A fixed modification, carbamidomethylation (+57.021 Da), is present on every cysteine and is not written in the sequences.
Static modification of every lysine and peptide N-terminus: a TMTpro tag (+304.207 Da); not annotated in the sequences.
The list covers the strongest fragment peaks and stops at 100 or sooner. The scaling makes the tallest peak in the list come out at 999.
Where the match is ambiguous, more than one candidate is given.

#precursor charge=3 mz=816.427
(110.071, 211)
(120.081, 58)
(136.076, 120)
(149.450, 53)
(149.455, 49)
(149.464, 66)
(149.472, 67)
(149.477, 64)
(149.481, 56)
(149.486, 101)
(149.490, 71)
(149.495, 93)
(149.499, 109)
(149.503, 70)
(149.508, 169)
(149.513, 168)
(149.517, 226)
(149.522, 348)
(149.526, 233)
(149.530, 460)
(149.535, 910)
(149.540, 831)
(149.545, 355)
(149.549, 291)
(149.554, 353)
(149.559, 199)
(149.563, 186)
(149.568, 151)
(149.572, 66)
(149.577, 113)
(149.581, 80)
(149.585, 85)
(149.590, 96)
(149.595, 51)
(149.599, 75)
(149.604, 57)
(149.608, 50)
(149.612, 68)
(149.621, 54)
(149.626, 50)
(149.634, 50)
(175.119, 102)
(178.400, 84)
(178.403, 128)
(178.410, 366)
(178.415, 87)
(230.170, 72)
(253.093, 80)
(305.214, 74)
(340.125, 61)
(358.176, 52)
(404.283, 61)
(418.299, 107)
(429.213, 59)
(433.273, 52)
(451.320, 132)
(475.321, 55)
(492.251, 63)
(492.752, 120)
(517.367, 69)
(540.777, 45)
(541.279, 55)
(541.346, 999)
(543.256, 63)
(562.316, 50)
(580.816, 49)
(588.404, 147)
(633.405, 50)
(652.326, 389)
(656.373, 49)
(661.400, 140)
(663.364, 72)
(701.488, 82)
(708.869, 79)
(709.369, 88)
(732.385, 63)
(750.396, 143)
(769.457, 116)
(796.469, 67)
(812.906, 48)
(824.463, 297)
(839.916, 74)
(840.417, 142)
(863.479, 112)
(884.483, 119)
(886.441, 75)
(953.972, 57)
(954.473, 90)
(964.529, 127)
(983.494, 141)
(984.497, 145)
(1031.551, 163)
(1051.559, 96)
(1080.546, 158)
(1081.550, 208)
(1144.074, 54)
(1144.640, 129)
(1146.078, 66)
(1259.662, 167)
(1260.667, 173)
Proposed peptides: {"QETSLTSHDLFDIDPVVAR": 0.99}
Calculated mass: 2446.2665 Da
Backbone bonds with an ion: 15 of 18
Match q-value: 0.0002
Protein: E3 ubiquitin-protein ligase TRIP12 (TRIP12, Q14669)
Precursor neutral mass: 2446.259 Da
What each peak is: 175.119 y1, 541.346 y5, 656.373 y6, 769.457 y7, 884.483 y8, 1031.551 y9, 1144.640 y10, 1259.662 y11, 433.273 b1, 562.316 b2, 663.364 b3, 750.396 b4, 863.479 b5, 964.529 b6, 1051.559 b7, 652.326 b9++, 708.869 b10++, 839.916 b12++, 953.972 b14++, 732.385 b4-H2O, 340.125 internal SHD, 110.071 imm(H), 120.081 imm(F), 305.214 cleaved tag, 709.369 b10++ isotope, 840.417 b12++ isotope, 954.473 b14++ isotope, 1260.667 y11 isotope

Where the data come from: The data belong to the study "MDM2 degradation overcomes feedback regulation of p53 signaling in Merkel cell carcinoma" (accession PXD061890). The sample derives from Homo sapiens. Digestion protease: trypsin. Instrument: Orbitrap Fusion Lumos; fragmentation: HCD.